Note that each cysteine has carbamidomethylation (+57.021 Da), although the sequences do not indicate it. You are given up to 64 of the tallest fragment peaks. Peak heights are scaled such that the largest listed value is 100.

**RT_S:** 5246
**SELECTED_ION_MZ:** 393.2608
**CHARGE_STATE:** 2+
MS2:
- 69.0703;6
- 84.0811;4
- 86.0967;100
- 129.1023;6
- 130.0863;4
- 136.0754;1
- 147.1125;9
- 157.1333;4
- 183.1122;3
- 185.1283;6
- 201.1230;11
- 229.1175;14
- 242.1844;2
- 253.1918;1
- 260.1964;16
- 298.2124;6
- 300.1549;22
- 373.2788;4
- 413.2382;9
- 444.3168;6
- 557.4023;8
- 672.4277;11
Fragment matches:
mz,ion
84.0811,Imm-K-NH3
86.0967,Imm-L/I
129.1023,y1-H2O
130.0863,y1-NH3
147.1125,y1
157.1333,internal LA-CO
185.1283,internal LA
201.1230,a2
229.1175,b2
242.1844,y2-H2O
260.1964,y2
298.2124,internal LAI
300.1549,internal DLA
373.2788,y3
413.2382,b4
444.3168,y4
557.4023,y5
672.4277,y6
Putative peptide: IDLAILK
Confidence: about even
Also possible: LDLALLK [about even]
Neutral mass: 784.507 Da

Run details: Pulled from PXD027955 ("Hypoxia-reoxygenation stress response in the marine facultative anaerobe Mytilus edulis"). In terms of species, the sample is from Mytilus edulis. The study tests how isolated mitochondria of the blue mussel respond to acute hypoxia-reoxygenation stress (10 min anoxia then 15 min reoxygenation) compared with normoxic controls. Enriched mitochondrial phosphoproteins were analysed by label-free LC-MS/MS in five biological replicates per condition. Cleaved with trypsin. Data acquired on Q Exactive.